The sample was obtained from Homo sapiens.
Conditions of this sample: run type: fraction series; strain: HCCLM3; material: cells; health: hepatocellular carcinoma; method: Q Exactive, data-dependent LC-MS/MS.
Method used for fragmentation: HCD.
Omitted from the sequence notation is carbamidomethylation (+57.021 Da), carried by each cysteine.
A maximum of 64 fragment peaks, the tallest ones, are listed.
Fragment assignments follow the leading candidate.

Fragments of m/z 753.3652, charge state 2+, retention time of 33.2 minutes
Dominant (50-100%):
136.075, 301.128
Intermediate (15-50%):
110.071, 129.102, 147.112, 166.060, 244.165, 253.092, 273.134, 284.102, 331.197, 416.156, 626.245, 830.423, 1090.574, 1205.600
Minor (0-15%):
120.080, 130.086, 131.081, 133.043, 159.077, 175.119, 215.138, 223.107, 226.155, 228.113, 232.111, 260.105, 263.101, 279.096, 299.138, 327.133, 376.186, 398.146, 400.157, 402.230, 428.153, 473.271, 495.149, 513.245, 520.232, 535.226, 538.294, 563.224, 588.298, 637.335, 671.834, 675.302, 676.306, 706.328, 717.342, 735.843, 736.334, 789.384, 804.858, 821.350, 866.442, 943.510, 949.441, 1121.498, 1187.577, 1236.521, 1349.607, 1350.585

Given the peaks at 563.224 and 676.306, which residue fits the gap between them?
It works out to 113.082, which fits leucine or isoleucine (L/I) (residue mass 113.084).

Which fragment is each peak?
  147.112 y1 +K
  244.165 y2 +P
  331.197 y3 +S
  402.230 y4 +A
  473.271 y5 +A
  588.298 y6 +D
  717.342 y7 +E
  830.423 y8 +L
  943.510 y9 +I
  1090.574 y10 +F
  1205.600 y11 +D
  671.834 y12++ +H
  301.128 b2 +YH
  416.156 b3 +D
  563.224 b4 +F
  676.306 b5 +I
  789.384 b6 +L
  129.102 y1-H2O
  130.086 y1-NH3
  226.155 y2-H2O
  398.146 b3-H2O
  273.134 a2
  535.226 a4
  131.081 internal-AS-CO
  159.077 internal-AS
  253.092 internal-HD
  263.101 internal-DF
  376.186 internal-DFI
  513.245 internal-HDFI
  110.071 Imm-H
  120.080 Imm-F
  136.075 Imm-Y

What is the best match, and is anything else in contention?
1. YHDFILEDAASPK	confident, 99%